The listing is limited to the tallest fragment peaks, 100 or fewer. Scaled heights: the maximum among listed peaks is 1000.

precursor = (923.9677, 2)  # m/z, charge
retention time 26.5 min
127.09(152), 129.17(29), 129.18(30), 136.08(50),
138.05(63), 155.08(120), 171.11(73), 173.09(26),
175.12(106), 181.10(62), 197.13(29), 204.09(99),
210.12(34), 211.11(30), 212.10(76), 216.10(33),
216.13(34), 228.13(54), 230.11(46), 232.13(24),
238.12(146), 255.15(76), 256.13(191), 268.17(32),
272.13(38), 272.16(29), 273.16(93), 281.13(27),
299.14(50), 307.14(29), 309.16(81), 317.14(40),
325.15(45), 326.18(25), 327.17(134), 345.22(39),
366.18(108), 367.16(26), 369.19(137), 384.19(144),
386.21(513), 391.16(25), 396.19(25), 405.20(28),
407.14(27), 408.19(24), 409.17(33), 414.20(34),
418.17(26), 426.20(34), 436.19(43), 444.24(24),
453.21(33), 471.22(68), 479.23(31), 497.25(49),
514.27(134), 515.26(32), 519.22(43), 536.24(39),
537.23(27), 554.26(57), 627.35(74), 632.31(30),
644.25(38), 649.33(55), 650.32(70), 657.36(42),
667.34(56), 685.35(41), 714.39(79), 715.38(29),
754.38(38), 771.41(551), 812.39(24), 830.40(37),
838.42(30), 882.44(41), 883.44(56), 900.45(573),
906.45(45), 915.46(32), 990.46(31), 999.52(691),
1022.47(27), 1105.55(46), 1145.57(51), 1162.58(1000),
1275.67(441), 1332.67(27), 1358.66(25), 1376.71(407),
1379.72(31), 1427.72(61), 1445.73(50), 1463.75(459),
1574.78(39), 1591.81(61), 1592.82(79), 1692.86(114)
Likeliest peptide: GPTQSTLYVEGSLQPNR (prob. 0.99)
Modified residues: none | Monoisotopic mass: 1845.9221 Da | Matched intensity: 79% | Backbone bonds with an ion: 14 of 16 | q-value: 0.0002 | Protein: Tequila, isoform G (teq, Q9VSU2) | Neutral mass: 1845.921 Da | Stretches of unproven order: G1-P2, P15-N16
Peak identities: 175.12 (y1); 386.21 (y3); 514.27 (y4); 627.35 (y5); 714.39 (y6); 771.41 (y7); 900.45 (y8); 999.52 (y9); 1162.58 (y10); 1275.67 (y11); 1376.71 (y12); 1463.75 (y13); 1591.81 (y14); 1692.86 (y15); 155.08 (b2); 256.13 (b3); 384.19 (b4); 471.22 (b5); 685.35 (b7); 272.13 (y2-NH3); 369.19 (y3-NH3); 497.25 (y4-NH3); 754.38 (y7-NH3); 882.44 (y8-H2O); 1145.57 (y10-NH3); 1445.73 (y13-H2O); 1574.78 (y14-NH3); 838.42 (y15-NH3^2); 238.12 (b3-H2O); 366.18 (b4-H2O); 367.16 (b4-NH3); 453.21 (b5-H2O); 554.26 (b6-H2O); 667.34 (b7-H2O); 830.40 (b8-H2O); 127.09 (a2); 228.13 (a3); 657.36 (a7); 915.46 (precursor-NH3^2); 212.10 (int PN); 216.10 (int QS); 230.11 (int TQ); 299.14 (int TQS-H2O); 309.16 (int PTQ-H2O); 317.14 (int TQS); 327.17 (int PTQ); 414.20 (int PTQS); 136.08 (imm(Y)); 1592.82 (y14 13C)

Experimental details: Organism of origin: Drosophila melanogaster. The sample: material: larval hemolymph; genotype: fat body Mgat2-V5-TurboID (Golgi-targeted); treatment: wing disc ablation. Protease used: trypsin. MS2 spectra: HCD, acquired on Q Exactive.